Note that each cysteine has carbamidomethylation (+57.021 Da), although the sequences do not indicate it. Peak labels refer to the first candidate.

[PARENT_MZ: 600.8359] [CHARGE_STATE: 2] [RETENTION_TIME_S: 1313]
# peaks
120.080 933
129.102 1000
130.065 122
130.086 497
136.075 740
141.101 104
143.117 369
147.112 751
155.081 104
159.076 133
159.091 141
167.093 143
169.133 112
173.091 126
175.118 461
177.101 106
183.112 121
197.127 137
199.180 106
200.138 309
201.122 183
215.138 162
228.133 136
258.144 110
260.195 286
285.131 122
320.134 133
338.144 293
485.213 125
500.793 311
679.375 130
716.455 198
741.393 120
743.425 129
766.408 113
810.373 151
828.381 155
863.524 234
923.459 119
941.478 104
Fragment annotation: imm. F 120.080, y1-H2O 129.102, y1-NH3 130.086, y1 147.112, a2 173.091, internal TL-H2O 197.127, internal TL 215.138, y2 260.195, internal HF 285.131, b3-H2O 320.134, b3 338.144, b4 485.213, y8++ 500.793, y6 716.455, b7-H2O 810.373, b7 828.381, y7 863.524, b8-H2O 923.459, b8 941.478
First choice: AEHFLETLIK
Estimated probability: 0.99
Next best: none found
Molecular formula: C56H89N13O16
Calculated monoisotopic mass: 1199.6550 Da
Matched intensity: 59%
Backbone bonds with an ion: 6 of 9
Precursor neutral mass: 1199.657 Da
Order not shown by the fragments: A1-E2, L5-T7

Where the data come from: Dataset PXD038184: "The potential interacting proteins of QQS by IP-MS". The biological material was derived from Arabidopsis thaliana. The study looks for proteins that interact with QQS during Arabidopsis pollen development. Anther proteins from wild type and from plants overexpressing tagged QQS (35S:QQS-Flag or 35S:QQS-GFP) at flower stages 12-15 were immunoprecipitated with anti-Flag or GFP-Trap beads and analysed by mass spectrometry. Sample details: material: anthers; time: flower stage 12-15; extract: immunoprecipitate. Enzymatic digestion was performed using trypsin. Note that the data were acquired on LTQ with HCD fragmentation.